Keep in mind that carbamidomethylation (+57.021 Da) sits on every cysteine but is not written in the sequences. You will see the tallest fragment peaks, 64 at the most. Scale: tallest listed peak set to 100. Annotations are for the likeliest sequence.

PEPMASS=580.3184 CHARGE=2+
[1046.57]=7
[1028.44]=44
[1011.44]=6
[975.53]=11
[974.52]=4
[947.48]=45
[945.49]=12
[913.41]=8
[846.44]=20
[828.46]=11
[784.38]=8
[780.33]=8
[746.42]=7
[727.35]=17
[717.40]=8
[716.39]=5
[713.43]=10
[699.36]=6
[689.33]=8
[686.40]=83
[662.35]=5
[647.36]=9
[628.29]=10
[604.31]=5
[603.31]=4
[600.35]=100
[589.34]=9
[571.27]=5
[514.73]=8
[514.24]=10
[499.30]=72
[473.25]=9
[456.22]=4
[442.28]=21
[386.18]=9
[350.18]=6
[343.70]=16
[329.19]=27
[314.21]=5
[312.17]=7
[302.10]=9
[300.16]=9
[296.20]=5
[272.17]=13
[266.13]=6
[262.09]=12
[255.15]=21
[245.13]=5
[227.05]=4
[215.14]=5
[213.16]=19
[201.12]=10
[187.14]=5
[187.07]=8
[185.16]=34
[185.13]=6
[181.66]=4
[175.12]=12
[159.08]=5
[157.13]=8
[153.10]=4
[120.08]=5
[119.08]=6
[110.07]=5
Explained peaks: y1 = 175.12 | y3 = 329.19 | y4 = 442.28 | y5 = 589.34 | y6 = 686.40 | y6++ = 343.70 | y8 = 947.48 | b2 = 213.16 | b3 = 314.21 | y3-NH3 = 312.17 | b3-H2O = 296.20 | b4-H2O = 456.22 | a2 = 185.16 | Imm-F = 120.08
Putative IDs:
- VITCPFIPGR: 98%
Modified residues: only the fixed ones; Explained intensity: 33%; Cleavages seen: 7 of 9; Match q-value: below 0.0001; Protein's organism: Mycobacterium tuberculosis; Measured neutral mass: 1158.622 Da; Residues the ladder does not order: V1-I2, P8-G9
Looks chimeric with: TFHQGGVGEDITGGLPR (3+), giving y2 = 272.17 | b3 = 386.18 | y5 = 499.30 | b4 = 514.24 | y6 = 600.35 | b6 = 628.29 | y7 = 713.43 | b7 = 727.35 | y8 = 828.46 | b9 = 913.41 | b10 = 1028.44

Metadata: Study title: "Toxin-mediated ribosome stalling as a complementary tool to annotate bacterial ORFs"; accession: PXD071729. The analysed material came from Mycobacterium tuberculosis H37Rv. enzyme=trypsin. Instrument | Orbitrap Eclipse.